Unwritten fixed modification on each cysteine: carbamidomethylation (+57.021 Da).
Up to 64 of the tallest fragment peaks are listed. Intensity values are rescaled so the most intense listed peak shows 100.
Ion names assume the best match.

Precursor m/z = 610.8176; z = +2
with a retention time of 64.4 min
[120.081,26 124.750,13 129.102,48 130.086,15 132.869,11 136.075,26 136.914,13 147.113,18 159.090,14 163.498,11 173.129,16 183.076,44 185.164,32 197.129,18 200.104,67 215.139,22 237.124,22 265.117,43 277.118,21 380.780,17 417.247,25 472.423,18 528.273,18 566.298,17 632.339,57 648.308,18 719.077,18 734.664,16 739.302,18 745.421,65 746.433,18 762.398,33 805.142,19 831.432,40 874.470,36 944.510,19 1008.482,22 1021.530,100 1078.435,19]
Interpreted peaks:
  147.113 y1 +K
  417.247 y4 +GNV
  632.339 y6 +SQ
  745.421 y7 +L
  874.470 y8 +E
  1021.530 y9 +F
  200.104 b2 +AQ
  129.102 y1-H2O
  130.086 y1-NH3
  528.273 y5-NH3
  566.298 y10-H2O^2+
  183.076 b2-NH3
  277.118 int FE
  120.081 Imm-F
Potential peptides:
  AQFELSQGNVK (very strong)
Mods: none
Chemical formula: C53H85N15O18
Precursor mass error: +0.8 ppm
From protein: Dual specificity protein kinase TTK (TTK, P33981)
Protein positions: 150-160
Precursor neutral mass: 1219.621 Da

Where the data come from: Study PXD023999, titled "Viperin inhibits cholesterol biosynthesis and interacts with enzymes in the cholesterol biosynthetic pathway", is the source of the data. Species of origin: Homo sapiens. The sample: strain: HEK293T; material: cells; genotype: 3x-FLAG empty vector; treatment: anti-FLAG pull-down; extract: anti-FLAG immunoprecipitation. Proteins were cut into peptides with trypsin. Fragmentation by HCD; spectra measured on Orbitrap Fusion.